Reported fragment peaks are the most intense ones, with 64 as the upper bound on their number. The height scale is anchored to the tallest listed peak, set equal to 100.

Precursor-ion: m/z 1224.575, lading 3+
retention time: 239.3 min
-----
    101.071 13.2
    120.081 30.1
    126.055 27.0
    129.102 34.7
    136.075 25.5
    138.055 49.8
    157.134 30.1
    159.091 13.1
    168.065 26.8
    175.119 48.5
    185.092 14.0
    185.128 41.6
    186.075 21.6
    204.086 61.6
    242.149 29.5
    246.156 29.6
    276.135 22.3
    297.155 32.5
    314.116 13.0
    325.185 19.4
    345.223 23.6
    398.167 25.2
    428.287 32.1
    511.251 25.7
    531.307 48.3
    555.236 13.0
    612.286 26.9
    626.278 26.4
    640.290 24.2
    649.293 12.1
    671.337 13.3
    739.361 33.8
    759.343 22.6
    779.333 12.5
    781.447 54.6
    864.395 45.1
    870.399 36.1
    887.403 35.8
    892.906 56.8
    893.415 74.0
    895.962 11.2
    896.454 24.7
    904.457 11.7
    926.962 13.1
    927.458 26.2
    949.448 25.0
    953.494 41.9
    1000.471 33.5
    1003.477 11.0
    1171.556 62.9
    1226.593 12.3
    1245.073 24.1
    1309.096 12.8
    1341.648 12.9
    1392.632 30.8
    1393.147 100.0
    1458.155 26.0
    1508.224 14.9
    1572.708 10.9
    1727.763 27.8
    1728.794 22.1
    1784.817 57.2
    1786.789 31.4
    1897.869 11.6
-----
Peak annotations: y1+ 175.119, y2+ 246.156, y3+ 345.223, y4+ 531.307, y6+ 781.447, y8+ 953.494, y10+ 1171.556, y12+ 1341.648, y12++ 671.337, y15++ 864.395, y16+ 1784.817, y16++ 892.906, y17+ 1897.869, y17++ 949.448, y21++ 1245.073, y22++ 1309.096, y24++ 1393.147, y26++ 1508.224, y27++ 1572.708, b2+ 185.128, b3+ 242.149, b4-H2O+ 325.185, b6-NH3+ 511.251, b7-NH3+ 640.290, b8-NH3+ 739.361, b9-NH3+ 870.399, a2+ 157.134, internal-PAQ 297.155, internal-PAQWEF 759.343, imm Q 101.071, imm F 120.081, imm W 159.091
Top hit: IAGTNAEVMPAQWEFQ[+0.9840]IGPC[+57.0215]EGISMGDHLWVAR [highly likely, 90%] or IAGTNAEVMPAQ[+0.9840]WEFQIGPC[+57.0215]EGISMGDHLWVAR [less likely, 5%]
PTMs: deamidation on Q16 and carbamidomethylation on C20; Matched intensity: 56%; Backbone bonds with an ion: 18 of 32; Protein's organism: Homo sapiens; Precursor neutral mass: 3670.703 Da; Stretches of unproven order: I1-A2, T4-A6, V8-M9, P10-A11, W13-Q16, P19-E21, G22-I23, S24-M25, G26-D27, H28-L29

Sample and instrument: Origin (species): Homo sapiens. Sample details: material: ejaculated spermatozoa. The enzyme used for digestion was trypsin. Tandem mass spectra were obtained by HCD.